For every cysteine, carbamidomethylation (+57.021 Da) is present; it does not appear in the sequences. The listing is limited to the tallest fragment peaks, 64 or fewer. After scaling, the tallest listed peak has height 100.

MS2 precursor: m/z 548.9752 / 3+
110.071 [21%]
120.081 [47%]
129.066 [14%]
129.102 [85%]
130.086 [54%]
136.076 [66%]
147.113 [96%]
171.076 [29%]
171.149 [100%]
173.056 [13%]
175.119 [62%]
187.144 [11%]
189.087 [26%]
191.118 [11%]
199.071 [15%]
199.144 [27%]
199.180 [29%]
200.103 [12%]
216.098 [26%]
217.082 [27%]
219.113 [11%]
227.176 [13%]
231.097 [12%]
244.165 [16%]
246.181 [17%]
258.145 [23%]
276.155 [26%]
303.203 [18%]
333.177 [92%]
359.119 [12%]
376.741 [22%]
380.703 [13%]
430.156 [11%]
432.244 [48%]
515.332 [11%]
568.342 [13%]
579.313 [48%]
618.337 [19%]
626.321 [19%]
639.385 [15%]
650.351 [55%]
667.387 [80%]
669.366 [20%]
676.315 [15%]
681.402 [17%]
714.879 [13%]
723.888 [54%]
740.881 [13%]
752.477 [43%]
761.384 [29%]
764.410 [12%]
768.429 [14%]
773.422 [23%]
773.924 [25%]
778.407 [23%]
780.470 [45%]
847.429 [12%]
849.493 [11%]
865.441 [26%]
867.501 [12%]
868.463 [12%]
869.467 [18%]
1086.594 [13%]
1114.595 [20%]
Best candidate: VVTRGPGLSQAFVGQ(deam)K
Certainty: 99%
Molecular formula: C73H121N21O22 | Monoisotopic mass: 1643.8995 Da | Backbone bonds with an ion: 11 of 15 | Protein: Filamin-C (FLNC, Q14315) | Residues whose order the peaks leave open: T3-G7
Identified fragments: 171.149 a2, 147.113 y1, 333.177 y3, 129.102 y1-H2O, 667.387 b7, 650.351 y6, 130.086 y1-NH3, 723.888 y14 2+, 432.244 y4, 579.313 y5, 120.081 immonium F, 780.470 b8, 752.477 a8, 761.384 y7-NH3, 199.144 b2, 216.098 internal SQ, 276.155 y2, 865.441 y8, 773.924 y15 2+ isotope, 258.145 y2-H2O, 773.422 y15 2+, 778.407 y7, 1114.595 y11-H2O, 714.879 y14-H2O 2+, 764.410 y15-H2O 2+, 200.103 internal QA, 847.429 y8-H2O, 867.501 b9, 219.113 internal AF, 849.493 b9-H2O, 191.118 internal AF-CO

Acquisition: The material is from Homo sapiens. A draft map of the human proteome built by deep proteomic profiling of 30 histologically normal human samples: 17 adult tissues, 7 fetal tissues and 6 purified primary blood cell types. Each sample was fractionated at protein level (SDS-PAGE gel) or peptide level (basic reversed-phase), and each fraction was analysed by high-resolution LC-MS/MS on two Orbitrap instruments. Protease for the digest: trypsin. Peptide fragmentation: HCD.